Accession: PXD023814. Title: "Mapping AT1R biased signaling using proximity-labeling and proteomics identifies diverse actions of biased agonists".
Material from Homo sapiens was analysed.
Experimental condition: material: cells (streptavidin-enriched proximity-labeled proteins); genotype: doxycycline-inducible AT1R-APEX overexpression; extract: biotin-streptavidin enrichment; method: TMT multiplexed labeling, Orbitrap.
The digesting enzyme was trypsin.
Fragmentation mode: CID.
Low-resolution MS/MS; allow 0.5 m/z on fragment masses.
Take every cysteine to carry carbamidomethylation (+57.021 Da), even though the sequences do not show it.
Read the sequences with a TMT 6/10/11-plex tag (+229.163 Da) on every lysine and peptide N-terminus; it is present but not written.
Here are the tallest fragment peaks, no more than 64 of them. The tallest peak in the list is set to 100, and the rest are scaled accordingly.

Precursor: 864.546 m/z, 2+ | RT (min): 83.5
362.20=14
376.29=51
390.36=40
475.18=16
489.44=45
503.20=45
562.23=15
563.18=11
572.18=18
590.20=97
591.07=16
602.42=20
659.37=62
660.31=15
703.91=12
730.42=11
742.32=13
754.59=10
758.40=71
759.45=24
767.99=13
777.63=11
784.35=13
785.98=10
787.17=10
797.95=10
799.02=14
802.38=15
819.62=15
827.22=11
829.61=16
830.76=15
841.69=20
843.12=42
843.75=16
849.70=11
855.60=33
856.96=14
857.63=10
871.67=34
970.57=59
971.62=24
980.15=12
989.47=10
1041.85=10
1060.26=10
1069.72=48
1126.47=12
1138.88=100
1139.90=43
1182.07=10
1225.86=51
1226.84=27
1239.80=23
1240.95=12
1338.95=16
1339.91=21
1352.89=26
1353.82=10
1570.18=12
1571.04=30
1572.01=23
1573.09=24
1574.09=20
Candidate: CLSPAVIVGLLK
Match confidence: secure, 99%
Mods: only the fixed ones
Calculated mass: 1727.0785 Da
Backbone bonds with an ion: 10 of 11
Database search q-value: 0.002
Source protein: D-3-phosphoglycerate dehydrogenase (PHGDH, O43175)
Taxon: Homo sapiens
Termini: one end was not made by the enzyme
Fragment annotation: 362.20 a1, 376.29 y1, 390.36 b1, 475.18 a2, 489.44 y2, 503.20 b2, 562.23 a3, 572.18 b3-H2O, 590.20 b3, 591.07 b3 M+1, 602.42 y3, 659.37 y4, 660.31 y4 M+1, 730.42 a5, 758.40 b5, 759.45 b5 M+1, 855.60 p-H2O++, 857.63 b6, 871.67 y6, 970.57 b7 or y7, 1041.85 y8, 1069.72 b8, 1138.88 y9, 1139.90 y9 M+1, 1225.86 y10, 1226.84 y10 M+1, 1239.80 b10, 1240.95 b10 M+1, 1338.95 y11, 1352.89 b11, 1353.82 b11 M+1